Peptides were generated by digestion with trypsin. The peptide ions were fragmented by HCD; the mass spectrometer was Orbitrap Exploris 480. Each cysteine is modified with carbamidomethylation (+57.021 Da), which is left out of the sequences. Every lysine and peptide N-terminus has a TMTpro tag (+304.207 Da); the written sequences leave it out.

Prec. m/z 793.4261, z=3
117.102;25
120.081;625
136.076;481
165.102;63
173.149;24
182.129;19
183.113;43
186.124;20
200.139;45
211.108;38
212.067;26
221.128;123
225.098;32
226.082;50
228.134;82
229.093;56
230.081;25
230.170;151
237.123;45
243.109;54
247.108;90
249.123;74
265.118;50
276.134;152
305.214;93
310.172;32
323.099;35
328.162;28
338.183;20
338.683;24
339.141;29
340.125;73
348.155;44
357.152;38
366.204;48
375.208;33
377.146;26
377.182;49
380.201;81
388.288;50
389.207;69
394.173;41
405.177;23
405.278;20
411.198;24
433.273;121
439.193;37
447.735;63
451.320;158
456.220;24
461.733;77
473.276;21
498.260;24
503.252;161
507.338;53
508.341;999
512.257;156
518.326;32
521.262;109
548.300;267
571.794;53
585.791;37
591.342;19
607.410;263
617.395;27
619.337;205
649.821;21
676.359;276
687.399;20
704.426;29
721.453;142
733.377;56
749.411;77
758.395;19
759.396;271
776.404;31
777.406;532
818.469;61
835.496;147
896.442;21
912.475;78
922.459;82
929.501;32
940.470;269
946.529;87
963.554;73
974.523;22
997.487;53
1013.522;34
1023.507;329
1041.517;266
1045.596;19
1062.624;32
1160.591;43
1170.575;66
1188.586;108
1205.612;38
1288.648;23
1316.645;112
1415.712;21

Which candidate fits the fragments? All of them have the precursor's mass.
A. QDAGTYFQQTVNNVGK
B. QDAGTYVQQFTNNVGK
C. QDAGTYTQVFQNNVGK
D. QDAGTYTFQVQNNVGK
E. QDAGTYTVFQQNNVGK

Answer D: QDAGTYTFQVQNNVGK. Per candidate, the matched b and y ions number 11 for A, 11 for B, 14 for C, 17 for D and 14 for E.

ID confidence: high
Explained peaks:
451.32: y1
508.34: y2
607.41: y3
721.45: y4
835.50: y5
963.55: y6
1062.62: y7
433.27: b1
548.30: b2
619.34: b3
676.36: b4
777.41: b5
940.47: b6
1041.52: b7
1188.59: b8
1316.65: b9
1415.71: b10
704.43: y4-NH3
818.47: y5-NH3
946.53: y6-NH3
1045.60: y7-NH3
759.40: b5-H2O
922.46: b6-H2O
1023.51: b7-H2O
1170.58: b8-H2O
405.28: a1
591.34: a3
749.41: a5
912.48: a6
1013.52: a7
1160.59: a8
1288.65: a9
200.14: int. QV-CO
221.13: int. TF-CO
228.13: int. QV
229.09: int. NN
237.12: int. TY-CO
243.11: int. QN
247.11: int. TY-H2O
249.12: int. TF
265.12: int. TY
276.13: int. FQ
328.16: int. NNV
357.15: int. QNN
377.18: int. TFQ
456.22: int. VQNN
120.08: imm. F
136.08: imm. Y
305.21: whole tag